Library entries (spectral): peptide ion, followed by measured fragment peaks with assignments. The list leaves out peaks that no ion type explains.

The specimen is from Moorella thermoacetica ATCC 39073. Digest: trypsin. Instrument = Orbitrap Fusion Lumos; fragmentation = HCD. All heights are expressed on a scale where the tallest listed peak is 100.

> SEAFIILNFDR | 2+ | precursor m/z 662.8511
(777.427 : 100) y6,
(890.513 : 61) y7,
(217.082 : 56) b2,
(288.119 : 54) b3,
(175.119 : 43) y1,
(1037.581 : 39) y8,
(1108.617 : 33) y9,
(120.081 : 28) immonium F,
(551.258 : 25) y4,
(189.087 : 23) a2,
(199.181 : 22) internal II-CO,
(435.187 : 17) b4,
(407.191 : 15) a4,
(227.175 : 12) internal II,
(228.136 : 9) internal LN,
(219.113 : 9) internal AF,
(191.118 : 8) internal AF-CO,
(270.110 : 7) b3-H2O,
(332.199 : 6) internal AFI,
(158.093 : 6) y1-NH3,
(417.179 : 6) b4-H2O,
(200.140 : 6) internal LN-CO,
(870.465 : 5) b8-H2O
P(correct): 99%

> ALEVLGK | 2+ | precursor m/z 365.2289
(157.134 : 100) a2,
(204.134 : 71) y2,
(317.218 : 60) y3,
(545.330 : 48) y5,
(129.102 : 36) y1-H2O,
(147.113 : 27) y1,
(527.318 : 22) y5-H2O,
(416.289 : 22) y4,
(185.129 : 21) b2,
(186.124 : 17) y2-H2O,
(130.087 : 15) y1-NH3,
(187.108 : 11) y2-NH3,
(324.192 : 10) internal LEV-H2O,
(658.419 : 8) y6,
(342.201 : 7) internal LEV
P(correct): 99%

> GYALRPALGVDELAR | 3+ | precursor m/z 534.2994
(691.405 : 100) y13(2+) iso1,
(690.904 : 93) y13(2+),
(193.098 : 63) a2,
(136.076 : 43) immonium Y,
(603.310 : 39) y5,
(655.888 : 24) y12(2+) iso1,
(655.386 : 21) y12(2+),
(899.512 : 19) b9,
(759.400 : 19) y7,
(488.285 : 18) y4,
(175.120 : 18) y1,
(221.092 : 12) b2,
(342.214 : 12) y3-NH3,
(359.242 : 11) y3,
(729.406 : 10) b7,
(1040.579 : 9) y10,
(842.497 : 7) b8,
(242.150 : 6) internal ALG,
(702.383 : 6) y6,
(246.157 : 5) y2,
(341.230 : 5) y3-H2O,
(292.130 : 5) b3,
(229.129 : 5) y2-NH3,
(561.314 : 5) b5
P(correct): 99%

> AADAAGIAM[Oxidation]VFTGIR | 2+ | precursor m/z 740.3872
(258.109 : 100) b3,
(846.484 : 90) y8-CH4SO,
(1016.591 : 88) y10-CH4SO,
(910.481 : 80) y8,
(1080.584 : 74) y10,
(329.146 : 48) b4,
(1087.625 : 45) y11-CH4SO,
(175.119 : 42) y1,
(775.446 : 36) y7-CH4SO,
(1151.620 : 30) y11,
(593.341 : 30) y5,
(839.446 : 27) y7,
(692.415 : 26) y6,
(143.082 : 26) b2,
(457.206 : 25) b6,
(315.129 : 19) internal DAAG,
(120.081 : 19) immonium F,
(446.275 : 17) y4,
(1023.573 : 17) y9,
(345.223 : 16) y3,
(301.152 : 16) a4
P(correct): 99%